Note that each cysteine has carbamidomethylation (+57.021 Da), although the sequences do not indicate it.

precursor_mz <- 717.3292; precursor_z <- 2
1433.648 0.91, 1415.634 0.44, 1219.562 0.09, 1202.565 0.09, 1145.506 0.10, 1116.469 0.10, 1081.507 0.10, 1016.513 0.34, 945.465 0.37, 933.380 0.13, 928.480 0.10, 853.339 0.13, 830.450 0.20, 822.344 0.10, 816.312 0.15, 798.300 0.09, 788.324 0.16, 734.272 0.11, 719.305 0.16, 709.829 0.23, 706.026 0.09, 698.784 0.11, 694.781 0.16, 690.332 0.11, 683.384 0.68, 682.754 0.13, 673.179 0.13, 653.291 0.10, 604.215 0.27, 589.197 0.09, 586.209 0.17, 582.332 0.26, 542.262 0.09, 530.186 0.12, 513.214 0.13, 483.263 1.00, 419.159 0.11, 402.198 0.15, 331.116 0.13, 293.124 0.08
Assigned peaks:
- y4, 483.263
- y5, 582.332
- b6-H2O, 586.209
- b6, 604.215
- y6, 683.384
- b7-NH3, 734.272
- y7, 830.450
- b9-H2O, 933.380
- y8, 945.465
- y9, 1016.513
- precursor, 1433.648
Proposed sequence: SQSDADFTVPNPR
Chance of being right: 99%
PTMs: none; Chemical formula: C60H92N18O23; Monoisotopic mass: 1432.6583 Da; Explained intensity: 54%; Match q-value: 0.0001; Source protein: Autophagy-related protein (PDIGIT_LOCUS11977, A0A9W4XV41); Protein's organism: Periconia digitata; Neutral mass: 1432.644 Da

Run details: Origin (species): Periconia digitata. Recorded for this sample: strain: Y3 (CNCM I-4278); material: mycelium. Protein cleavage by trypsin. Instrument = timsTOF Pro.